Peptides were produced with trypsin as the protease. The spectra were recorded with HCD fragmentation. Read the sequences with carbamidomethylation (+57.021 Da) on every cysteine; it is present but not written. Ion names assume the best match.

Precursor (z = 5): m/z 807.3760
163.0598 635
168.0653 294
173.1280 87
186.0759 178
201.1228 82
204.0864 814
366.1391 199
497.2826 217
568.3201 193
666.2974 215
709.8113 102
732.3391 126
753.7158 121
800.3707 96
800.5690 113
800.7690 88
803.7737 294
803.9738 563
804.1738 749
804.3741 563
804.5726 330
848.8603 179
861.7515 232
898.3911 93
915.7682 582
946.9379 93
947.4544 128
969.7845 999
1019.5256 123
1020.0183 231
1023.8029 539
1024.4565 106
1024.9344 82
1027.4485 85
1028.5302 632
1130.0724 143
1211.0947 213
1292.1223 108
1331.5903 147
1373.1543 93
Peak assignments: 1331.5903 is y12, 666.2974 is y12++, 709.8113 is y13++, 848.8603 is y15++, 898.3911 is y16++, 947.4544 is b19-NH3++, 803.7737 is prec-H2O^5, 803.9738 is prec-NH3^5, 804.1738 is prec-NH3^5 M+1, 804.3741 is prec-NH3^5 M+2, 804.5726 is prec-NH3^5 M+3
Shortlist:
1. QSPDHPTVGAGVLHITENGPTEVDYSPSDMQDSSLSHK (prob. 60%)